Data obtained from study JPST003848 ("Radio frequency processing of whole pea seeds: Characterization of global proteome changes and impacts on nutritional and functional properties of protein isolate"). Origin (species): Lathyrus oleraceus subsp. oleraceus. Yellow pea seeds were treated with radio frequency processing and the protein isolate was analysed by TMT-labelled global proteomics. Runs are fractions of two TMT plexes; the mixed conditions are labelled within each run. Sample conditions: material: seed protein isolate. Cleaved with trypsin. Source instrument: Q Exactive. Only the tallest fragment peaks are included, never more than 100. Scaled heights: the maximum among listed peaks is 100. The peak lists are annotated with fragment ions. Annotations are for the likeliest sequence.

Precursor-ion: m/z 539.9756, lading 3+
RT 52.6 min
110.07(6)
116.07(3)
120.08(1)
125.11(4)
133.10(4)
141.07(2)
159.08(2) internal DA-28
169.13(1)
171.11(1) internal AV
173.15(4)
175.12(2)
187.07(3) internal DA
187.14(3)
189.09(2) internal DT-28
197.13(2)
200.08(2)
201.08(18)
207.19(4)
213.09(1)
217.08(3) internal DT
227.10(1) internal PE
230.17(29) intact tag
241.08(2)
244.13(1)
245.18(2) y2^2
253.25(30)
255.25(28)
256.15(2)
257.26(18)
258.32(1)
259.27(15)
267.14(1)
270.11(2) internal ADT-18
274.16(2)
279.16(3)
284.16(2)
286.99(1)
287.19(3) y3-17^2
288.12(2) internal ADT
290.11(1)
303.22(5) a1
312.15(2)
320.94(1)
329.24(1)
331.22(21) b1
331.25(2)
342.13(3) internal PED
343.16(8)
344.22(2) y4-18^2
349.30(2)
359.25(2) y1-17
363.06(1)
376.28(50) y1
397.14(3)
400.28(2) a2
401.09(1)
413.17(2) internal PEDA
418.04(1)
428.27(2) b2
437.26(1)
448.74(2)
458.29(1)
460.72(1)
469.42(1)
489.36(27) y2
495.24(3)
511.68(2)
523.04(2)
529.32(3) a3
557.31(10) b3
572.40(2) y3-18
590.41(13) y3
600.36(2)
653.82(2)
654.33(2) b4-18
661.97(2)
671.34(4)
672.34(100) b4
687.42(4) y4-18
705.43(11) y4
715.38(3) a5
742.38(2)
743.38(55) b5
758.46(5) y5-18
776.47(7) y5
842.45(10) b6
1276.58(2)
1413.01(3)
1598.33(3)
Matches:
- (+229.16)-TPEDAVADTLK(+229.16) (prob. 0.99)
Cleavages seen: 10 of 10 | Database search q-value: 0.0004 | Order not shown by the fragments: none